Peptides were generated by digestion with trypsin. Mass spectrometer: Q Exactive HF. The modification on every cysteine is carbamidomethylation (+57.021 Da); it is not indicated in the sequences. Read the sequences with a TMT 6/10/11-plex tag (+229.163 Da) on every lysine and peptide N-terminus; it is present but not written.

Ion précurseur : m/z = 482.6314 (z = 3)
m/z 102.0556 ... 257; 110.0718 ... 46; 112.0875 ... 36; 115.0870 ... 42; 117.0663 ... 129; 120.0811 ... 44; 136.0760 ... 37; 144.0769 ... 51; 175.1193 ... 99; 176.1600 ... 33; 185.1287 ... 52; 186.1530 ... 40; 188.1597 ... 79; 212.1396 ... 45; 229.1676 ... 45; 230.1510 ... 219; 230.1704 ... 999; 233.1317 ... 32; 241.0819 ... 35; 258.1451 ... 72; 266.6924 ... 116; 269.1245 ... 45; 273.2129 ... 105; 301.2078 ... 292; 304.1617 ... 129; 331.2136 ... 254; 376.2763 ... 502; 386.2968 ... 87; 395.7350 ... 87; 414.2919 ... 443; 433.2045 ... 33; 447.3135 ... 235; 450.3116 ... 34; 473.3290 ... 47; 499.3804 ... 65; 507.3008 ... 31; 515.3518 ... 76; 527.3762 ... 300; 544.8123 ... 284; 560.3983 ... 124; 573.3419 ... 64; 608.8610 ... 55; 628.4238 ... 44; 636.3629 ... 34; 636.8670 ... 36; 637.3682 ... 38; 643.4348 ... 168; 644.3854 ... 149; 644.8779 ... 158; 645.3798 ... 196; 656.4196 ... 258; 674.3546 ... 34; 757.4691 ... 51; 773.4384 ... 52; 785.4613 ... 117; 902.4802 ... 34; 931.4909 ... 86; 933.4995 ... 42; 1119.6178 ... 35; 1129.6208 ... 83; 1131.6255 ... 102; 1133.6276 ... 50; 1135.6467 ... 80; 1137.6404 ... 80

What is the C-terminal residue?
Lysine, i.e. K.

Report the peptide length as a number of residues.
8 residues long.

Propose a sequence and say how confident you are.
ALLEEERK (prob. 0.99)

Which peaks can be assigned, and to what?
376.2763 y1
266.6924 y2^2
331.2136 y3^2
395.7350 y4^2
573.3419 y7^2
301.2078 b1
414.2919 b2
527.3762 b3
656.4196 b4
785.4613 b5
515.3518 y2-NH3
773.4384 y4-NH3
902.4802 y5-NH3
273.2129 a1
386.2968 a2
499.3804 a3
628.4238 a4
757.4691 a5
102.0556 imm E
112.0875 imm R-NH3
230.1704 tag ion

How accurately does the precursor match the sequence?
We calculate m/z 482.6291, so the error is +4.7 ppm.

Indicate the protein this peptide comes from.
Sarcolemmal membrane-associated protein (Slmap, Q3URD3), residues 542 to 549.

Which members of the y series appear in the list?
y1, y2, y3, y4 and y7.